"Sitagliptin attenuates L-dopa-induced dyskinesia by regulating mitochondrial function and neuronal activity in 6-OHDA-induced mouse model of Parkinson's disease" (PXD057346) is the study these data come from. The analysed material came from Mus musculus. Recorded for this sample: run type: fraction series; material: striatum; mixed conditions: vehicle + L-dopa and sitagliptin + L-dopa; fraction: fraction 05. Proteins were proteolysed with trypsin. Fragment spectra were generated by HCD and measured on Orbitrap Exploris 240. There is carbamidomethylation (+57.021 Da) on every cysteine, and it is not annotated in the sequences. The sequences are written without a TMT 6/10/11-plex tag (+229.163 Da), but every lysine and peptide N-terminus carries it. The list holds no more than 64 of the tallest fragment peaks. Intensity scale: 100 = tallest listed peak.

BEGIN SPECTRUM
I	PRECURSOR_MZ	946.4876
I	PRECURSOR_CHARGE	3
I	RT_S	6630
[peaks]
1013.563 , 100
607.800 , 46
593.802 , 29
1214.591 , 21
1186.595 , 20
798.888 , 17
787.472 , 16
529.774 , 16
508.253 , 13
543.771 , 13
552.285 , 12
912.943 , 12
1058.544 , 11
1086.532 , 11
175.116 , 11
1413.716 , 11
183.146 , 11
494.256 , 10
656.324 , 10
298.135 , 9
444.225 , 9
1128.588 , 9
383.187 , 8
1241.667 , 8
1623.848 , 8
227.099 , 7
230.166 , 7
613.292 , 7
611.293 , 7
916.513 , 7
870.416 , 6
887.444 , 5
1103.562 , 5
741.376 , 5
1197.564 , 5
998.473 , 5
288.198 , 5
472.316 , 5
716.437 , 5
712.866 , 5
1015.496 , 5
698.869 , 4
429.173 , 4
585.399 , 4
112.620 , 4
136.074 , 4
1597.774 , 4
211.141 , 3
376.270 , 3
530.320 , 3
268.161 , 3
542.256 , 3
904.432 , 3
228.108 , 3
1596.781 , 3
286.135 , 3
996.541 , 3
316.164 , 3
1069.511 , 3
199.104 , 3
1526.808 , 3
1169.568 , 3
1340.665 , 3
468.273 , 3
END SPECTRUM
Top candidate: WREGEQAQPLGDLDPEAMLAILR
Confidence: very high, 99%
Modifications: only the fixed ones; Formula: C122[13C]4H202N33[15N]O38S; Monoisotopic mass: 2836.4745 Da; Precursor mass error: -11.8 ppm; Bonds covered: 17 of 22; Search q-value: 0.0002
Identified fragments:
m/z 175.116: y1
m/z 288.198: y2
m/z 472.316: y4
m/z 585.399: y5
m/z 716.437: y6
m/z 787.472: y7
m/z 916.513: y8
m/z 1013.563: y9
m/z 1128.588: y10
m/z 1241.667: y11
m/z 1413.716: y13
m/z 1526.808: y14
m/z 1623.848: y15
m/z 887.444: b5
m/z 444.225: b5++
m/z 1015.496: b6
m/z 508.253: b6++
m/z 1086.532: b7
m/z 543.771: b7++
m/z 1214.591: b8
m/z 607.800: b8++
m/z 656.324: b9++
m/z 712.866: b10++
m/z 741.376: b11++
m/z 1596.781: b12
m/z 798.888: b12++
m/z 912.943: b14++
m/z 996.541: y9-NH3
m/z 870.416: b5-NH3
m/z 998.473: b6-NH3
m/z 1069.511: b7-NH3
m/z 1197.564: b8-NH3
m/z 904.432: b14-NH3++
m/z 1058.544: a7
m/z 1186.595: a8
m/z 183.146: int. PL-CO
m/z 199.104: int. PE-CO
m/z 211.141: int. PL
m/z 227.099: int. PE
m/z 268.161: int. PLG
m/z 286.135: int. LGD
m/z 298.135: int. PEA
m/z 316.164: int. AML
m/z 383.187: int. PLGD
m/z 429.173: int. PEAM
m/z 542.256: int. PEAML
m/z 611.293: int. PLGDLD
m/z 613.292: int. PEAMLA
m/z 230.166: intact tag
m/z 1597.774: b12 M+1